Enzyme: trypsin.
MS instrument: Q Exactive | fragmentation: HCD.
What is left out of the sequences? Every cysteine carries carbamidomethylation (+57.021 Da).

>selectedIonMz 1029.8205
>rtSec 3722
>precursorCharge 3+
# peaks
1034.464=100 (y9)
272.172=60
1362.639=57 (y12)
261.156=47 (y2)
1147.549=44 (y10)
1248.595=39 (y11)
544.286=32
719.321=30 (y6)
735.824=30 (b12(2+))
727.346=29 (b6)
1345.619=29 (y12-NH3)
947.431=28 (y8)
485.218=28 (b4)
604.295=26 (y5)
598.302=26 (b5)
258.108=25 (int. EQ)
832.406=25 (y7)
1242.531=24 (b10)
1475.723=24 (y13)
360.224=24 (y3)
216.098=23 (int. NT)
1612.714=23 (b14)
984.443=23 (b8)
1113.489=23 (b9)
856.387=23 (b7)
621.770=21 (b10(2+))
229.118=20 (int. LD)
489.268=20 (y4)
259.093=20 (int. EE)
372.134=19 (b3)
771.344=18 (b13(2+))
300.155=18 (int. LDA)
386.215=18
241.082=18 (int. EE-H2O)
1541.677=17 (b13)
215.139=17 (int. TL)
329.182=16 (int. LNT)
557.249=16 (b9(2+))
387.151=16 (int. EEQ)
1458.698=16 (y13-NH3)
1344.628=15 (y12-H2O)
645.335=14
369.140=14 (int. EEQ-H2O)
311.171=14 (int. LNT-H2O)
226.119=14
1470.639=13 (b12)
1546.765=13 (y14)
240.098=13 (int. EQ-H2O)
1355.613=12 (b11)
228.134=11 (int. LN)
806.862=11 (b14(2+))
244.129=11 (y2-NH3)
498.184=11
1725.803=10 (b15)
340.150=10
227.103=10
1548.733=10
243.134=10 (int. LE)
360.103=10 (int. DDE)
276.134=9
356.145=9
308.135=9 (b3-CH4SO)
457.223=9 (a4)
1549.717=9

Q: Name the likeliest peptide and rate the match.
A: SM[Oxidation]HLLEEQEELDAALNTLSDLDDEVNK
P(correct): 99%

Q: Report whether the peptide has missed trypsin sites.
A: Missed cleavages: none.

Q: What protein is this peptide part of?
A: 5,10-methenyltetrahydromethanopterin hydrogenase (HA285_01090, A0A7J4MUD6, Methanothermobacter thermautotrophicus), residues 271 to 297.

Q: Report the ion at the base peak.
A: m/z 1034.464, ion y9, the last 9 residues (SDLDDEVNK), charge 1+.

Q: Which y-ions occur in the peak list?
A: y2, y3, y4, y5, y6, y7, y8, y9, y10, y11, y12, y13 and y14.